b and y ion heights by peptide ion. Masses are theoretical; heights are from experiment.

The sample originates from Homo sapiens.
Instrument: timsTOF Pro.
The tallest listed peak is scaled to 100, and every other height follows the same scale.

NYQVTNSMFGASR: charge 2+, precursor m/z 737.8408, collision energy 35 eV
278.114 ... 87% [b2]
390.210 ... 92% [y4]
406.172 ... 100% [b3]
505.241 ... 75% [b4]
537.278 ... 72% [y5]
606.288 ... 52% [b5]
668.318 ... 47% [y6]
720.331 ... 66% [b6]
755.350 ... 53% [y7]
807.363 ... 68% [b7]
869.393 ... 80% [y8]
970.441 ... 55% [y9]
1069.510 ... 60% [y10]
1197.568 ... 68% [y11]

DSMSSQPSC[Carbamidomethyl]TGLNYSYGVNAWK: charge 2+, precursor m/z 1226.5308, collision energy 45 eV
333.192 ... 60% [y2]
334.107 ... 78% [b3]
404.229 ... 62% [y3]
421.139 ... 76% [b4]
518.272 ... 66% [y4]
617.341 ... 73% [y5]
636.229 ... 93% [b6]
674.362 ... 19% [y6]
733.282 ... 100% [b7]
820.314 ... 65% [b8]
837.425 ... 49% [y7]
924.457 ... 86% [y8]
980.345 ... 57% [b9]
1087.521 ... 31% [y9]
1201.564 ... 32% [y10]
1365.541 ... 39% [b13]

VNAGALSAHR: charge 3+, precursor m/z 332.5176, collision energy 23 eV
292.169 ... 100% [y5^2]
312.178 ... 51% [y2]
383.215 ... 35% [y3]
470.247 ... 54% [y4]
583.331 ... 58% [y5]
654.368 ... 63% [y6]
684.367 ... 34% [b8]
711.390 ... 79% [y7]

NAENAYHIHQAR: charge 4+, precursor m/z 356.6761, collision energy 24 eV
374.215 ... 60% [y3]
462.744 ... 65% [y7^2]
511.274 ... 100% [y4]
624.358 ... 75% [y5]
761.417 ... 46% [y6]

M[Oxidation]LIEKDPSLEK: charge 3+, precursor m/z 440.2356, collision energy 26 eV
276.155 ... 51% [y2]
287.166 ... 17% [y5^2]
374.211 ... 45% [b3]
389.239 ... 36% [y3]
422.218 ... 82% [b7^2]
473.248 ... 49% [y8^2]
476.271 ... 41% [y4]
503.253 ... 25% [b4]
529.790 ... 100% [y9^2]
573.324 ... 63% [y5]
586.332 ... 51% [y10^2]
688.351 ... 62% [y6]
746.375 ... 42% [b6]
816.446 ... 15% [y7]
843.428 ... 42% [b7]
945.489 ... 34% [y8]

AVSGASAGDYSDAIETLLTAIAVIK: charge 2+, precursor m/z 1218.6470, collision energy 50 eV
386.203 ... 41% [b5]
473.235 ... 66% [b6]
544.273 ... 100% [b7]
601.294 ... 57% [b8]
716.321 ... 24% [b9]
828.555 ... 45% [y8]
879.384 ... 83% [b10]
966.416 ... 45% [b11]
1042.687 ... 20% [y10]

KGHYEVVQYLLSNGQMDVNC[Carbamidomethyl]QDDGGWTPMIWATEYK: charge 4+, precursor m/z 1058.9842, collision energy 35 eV
455.737 ... 27% [y7^2]
540.266 ... 13% [y4]
552.777 ... 13% [b9^2]
569.784 ... 100% [y9^2]
609.319 ... 21% [b10^2]
611.304 ... 22% [y5]
620.308 ... 38% [y10^2]
665.861 ... 23% [b11^2]
714.357 ... 6% [b6]
766.399 ... 3% [b13^2]
770.369 ... 42% [y13^2]
797.383 ... 17% [y6]
858.939 ... 26% [b15^2]
910.467 ... 9% [y7]
924.459 ... 8% [b16^2]
981.973 ... 21% [b17^2]
1031.507 ... 19% [b18^2]
1088.528 ... 21% [b19^2]
1104.547 ... 16% [b9]
1138.560 ... 16% [y9]
1497.661 ... 30% [b26^2]

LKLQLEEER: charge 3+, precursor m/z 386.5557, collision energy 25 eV
242.186 ... 69% [b2]
304.162 ... 56% [y2]
355.270 ... 50% [b3]
433.204 ... 49% [y3]
483.329 ... 95% [b4]
562.247 ... 73% [y4]
596.413 ... 18% [b5]
675.331 ... 100% [y5]
803.389 ... 59% [y6]

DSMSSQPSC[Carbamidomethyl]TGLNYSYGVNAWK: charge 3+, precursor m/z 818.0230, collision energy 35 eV
333.192 ... 61% [y2]
334.107 ... 62% [b3]
421.139 ... 100% [b4]
508.171 ... 13% [b5]
518.272 ... 34% [y4]
544.264 ... 70% [y9^2]
601.285 ... 76% [y10^2]
617.341 ... 36% [y5]
636.229 ... 49% [b6]
674.362 ... 55% [y6]
820.314 ... 57% [b8]
837.425 ... 63% [y7]
908.920 ... 45% [y16^2]
924.457 ... 36% [y8]
972.949 ... 84% [y17^2]
1059.981 ... 54% [y19^2]
1125.501 ... 52% [y20^2]
1138.414 ... 32% [b11]
1201.564 ... 35% [y10]
1365.541 ... 24% [b13]

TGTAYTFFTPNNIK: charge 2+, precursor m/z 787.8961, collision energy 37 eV
260.124 ... 27% [b3]
331.161 ... 27% [b4]
488.283 ... 14% [y4]
494.225 ... 30% [b5]
585.336 ... 100% [y5]
595.272 ... 29% [b6]
686.383 ... 38% [y6]
742.341 ... 8% [b7]
833.452 ... 34% [y7]
889.409 ... 40% [b8]
980.520 ... 11% [y8]
990.457 ... 8% [b9]
1081.568 ... 18% [y9]
1244.631 ... 12% [y10]
1315.668 ... 14% [y11]